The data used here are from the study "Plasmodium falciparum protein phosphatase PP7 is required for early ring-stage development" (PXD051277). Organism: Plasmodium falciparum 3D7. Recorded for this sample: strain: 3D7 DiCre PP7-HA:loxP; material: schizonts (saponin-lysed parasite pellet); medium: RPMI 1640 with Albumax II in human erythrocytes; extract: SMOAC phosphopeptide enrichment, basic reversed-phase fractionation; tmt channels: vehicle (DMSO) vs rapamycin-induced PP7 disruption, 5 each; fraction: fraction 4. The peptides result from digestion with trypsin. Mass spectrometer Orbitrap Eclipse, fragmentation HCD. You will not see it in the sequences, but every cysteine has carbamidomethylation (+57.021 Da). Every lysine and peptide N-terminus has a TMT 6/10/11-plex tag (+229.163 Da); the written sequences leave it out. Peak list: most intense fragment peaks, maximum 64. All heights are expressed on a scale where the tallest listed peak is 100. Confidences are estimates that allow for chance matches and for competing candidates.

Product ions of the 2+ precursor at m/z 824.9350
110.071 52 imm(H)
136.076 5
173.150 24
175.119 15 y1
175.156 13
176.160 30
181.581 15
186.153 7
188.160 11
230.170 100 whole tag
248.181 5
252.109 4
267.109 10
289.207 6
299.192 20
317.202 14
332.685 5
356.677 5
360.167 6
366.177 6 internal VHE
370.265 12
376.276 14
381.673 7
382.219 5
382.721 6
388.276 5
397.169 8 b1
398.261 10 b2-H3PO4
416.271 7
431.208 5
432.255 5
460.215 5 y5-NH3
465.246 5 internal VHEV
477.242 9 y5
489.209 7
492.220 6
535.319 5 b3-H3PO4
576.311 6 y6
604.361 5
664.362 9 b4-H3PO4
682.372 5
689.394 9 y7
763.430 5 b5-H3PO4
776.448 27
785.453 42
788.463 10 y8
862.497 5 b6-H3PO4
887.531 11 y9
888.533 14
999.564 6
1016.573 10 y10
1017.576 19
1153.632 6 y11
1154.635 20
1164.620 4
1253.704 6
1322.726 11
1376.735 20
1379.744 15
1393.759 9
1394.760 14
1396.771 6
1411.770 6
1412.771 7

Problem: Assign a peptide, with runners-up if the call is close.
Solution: S(+79.97)VHEVVLVGGSTR (99%)

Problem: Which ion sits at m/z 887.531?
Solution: What appears at m/z 887.531 is y9, namely the last 9 residues (VVLVGGSTR), charge 1+.